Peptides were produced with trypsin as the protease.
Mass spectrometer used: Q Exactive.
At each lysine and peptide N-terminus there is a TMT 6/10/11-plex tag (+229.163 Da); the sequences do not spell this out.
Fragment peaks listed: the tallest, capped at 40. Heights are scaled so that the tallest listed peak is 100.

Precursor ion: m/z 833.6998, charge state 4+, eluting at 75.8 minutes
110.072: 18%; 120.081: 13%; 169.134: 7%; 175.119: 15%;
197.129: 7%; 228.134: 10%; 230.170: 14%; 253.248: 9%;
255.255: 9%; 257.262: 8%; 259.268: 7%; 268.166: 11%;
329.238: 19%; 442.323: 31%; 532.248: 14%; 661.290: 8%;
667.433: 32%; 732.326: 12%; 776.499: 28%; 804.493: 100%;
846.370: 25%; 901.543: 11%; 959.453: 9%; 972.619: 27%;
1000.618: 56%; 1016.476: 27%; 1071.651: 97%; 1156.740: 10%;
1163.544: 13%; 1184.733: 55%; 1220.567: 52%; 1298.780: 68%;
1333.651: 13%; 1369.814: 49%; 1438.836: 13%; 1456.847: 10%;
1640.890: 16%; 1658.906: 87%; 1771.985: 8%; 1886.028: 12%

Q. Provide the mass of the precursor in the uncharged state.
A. The value is 3330.770 Da, the product of (m/z − 1.00728) and 4.

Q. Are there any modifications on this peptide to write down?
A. None.

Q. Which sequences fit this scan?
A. VIPAGHPVAINASSDLNLIGFGINAENNER
Certainty: confident

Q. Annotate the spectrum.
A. 110.072: immonium H | 120.081: immonium F | 169.134: int. PV-CO | 175.119: y1+ | 197.129: int. PV | 228.134: int. IN | 230.170: intact tag | 268.166: int. PVA | 329.238: b1+ | 442.323: b2+ | 532.248: y4+ | 661.290: y5+ | 667.433: b5+ | 732.326: y6+ | 776.499: a6+ | 804.493: b6+ | 846.370: y7+ | 901.543: b7+ | 959.453: y8+ | 972.619: a8+ | 1000.618: b8+ | 1016.476: y9+ | 1071.651: b9+ | 1156.740: a10+ | 1163.544: y10+ | 1184.733: b10+ | 1220.567: y11+ | 1298.780: b11+ | 1333.651: y12+ | 1369.814: b12+ | 1438.836: b13-H2O+ | 1456.847: b13+ | 1640.890: b15-H2O+ | 1658.906: b15+ | 1771.985: b16+ | 1886.028: b17+

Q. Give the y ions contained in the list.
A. y1, y4, y5, y6, y7, y8, y9, y10, y11 and y12.

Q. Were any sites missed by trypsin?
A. None.

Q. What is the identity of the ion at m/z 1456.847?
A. Peak m/z 1456.847 -> b13+: the first 13 residues (VIPAGHPVAINAS), charge 1+.